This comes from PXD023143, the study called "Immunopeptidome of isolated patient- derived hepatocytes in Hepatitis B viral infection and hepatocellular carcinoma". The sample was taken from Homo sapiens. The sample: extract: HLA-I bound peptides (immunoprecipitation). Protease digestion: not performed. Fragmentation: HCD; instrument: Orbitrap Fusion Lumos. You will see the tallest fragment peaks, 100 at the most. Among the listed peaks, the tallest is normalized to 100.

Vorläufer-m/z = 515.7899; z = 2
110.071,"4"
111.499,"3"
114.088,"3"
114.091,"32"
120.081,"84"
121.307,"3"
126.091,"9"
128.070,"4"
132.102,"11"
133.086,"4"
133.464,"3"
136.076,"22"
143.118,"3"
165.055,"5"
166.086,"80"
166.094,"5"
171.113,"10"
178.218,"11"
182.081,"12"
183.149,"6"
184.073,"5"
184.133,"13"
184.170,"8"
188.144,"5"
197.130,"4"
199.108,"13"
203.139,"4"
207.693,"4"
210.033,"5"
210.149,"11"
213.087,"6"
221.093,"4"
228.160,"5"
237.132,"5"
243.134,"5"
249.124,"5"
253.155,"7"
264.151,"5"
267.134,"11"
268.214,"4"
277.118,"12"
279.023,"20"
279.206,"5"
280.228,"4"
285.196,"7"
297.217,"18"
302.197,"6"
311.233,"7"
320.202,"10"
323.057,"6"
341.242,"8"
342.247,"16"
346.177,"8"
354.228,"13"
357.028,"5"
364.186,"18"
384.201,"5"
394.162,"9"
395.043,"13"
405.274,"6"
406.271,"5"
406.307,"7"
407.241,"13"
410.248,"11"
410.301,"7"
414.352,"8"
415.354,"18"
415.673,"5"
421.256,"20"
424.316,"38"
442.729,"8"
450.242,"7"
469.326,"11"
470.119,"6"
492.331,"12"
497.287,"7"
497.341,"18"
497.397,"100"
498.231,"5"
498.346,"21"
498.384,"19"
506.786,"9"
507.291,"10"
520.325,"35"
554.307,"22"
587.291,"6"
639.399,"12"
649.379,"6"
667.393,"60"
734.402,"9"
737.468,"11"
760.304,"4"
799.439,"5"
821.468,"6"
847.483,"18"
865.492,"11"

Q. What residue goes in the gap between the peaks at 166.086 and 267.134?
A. Between the peaks lies a gap of 101.048, matching threonine (T), for which the residue mass is 101.048.

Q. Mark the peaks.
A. 110.07 (immonium H); 120.08 (immonium F); 143.12 (a2); 166.09 (y1); 171.11 (b2); 249.12 (y2-18); 267.13 (y2); 346.18 (y3-18); 364.19 (y3); 384.20 (internal HVF); 407.24 (internal GLHV); 421.26 (b4); 450.24 (y8-18^2); 492.33 (a5); 497.29 (internal LHVF); 506.79 (precursor-18^2); 507.29 (precursor-18^2 M+1); 520.33 (b5); 639.40 (a6); 649.38 (b6-18); 667.39 (b6); 847.48 (b8-18); 865.49 (b8)

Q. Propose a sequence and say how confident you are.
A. IGLHVFPTF
Certainty: confident
Alternative assignments: none close

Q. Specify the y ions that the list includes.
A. y1, y2 and y3.